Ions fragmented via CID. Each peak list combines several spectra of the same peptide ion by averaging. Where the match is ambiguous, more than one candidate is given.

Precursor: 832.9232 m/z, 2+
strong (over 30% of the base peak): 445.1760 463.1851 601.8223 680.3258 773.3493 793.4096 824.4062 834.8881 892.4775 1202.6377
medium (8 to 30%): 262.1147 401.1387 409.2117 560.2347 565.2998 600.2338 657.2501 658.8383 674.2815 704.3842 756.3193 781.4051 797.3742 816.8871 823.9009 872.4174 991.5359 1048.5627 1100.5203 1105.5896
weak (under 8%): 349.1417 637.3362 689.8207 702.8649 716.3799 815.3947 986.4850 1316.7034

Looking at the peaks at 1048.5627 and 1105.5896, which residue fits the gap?
Gap: 57.0269 | Match: glycine (G) | Residue mass: 57.0215

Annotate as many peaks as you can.
y3 (409.2117), y5 (565.2998), y6 (680.3258), y7 (793.4096), y8 (892.4775), y9 (991.5359), y10 (1048.5627), y11 (1105.5896), y12 (1202.6377), y12 2+ (601.8223), y13 (1316.7034), y13 2+ (658.8383), b2 (262.1147), b3 (349.1417), b4 (463.1851), b5 (560.2347), b7 (674.2815), b8 (773.3493), b9 (872.4174), b11 (1100.5203), b4-H2O (445.1760), b6-NH3 (600.2338), b7-NH3 (657.2501), b8-NH3 (756.3193), parent-H2O 2+ (823.9009), parent-NH3 2+ (824.4062)

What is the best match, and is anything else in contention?
  FNSNPGGVVIDGVAYR	almost certain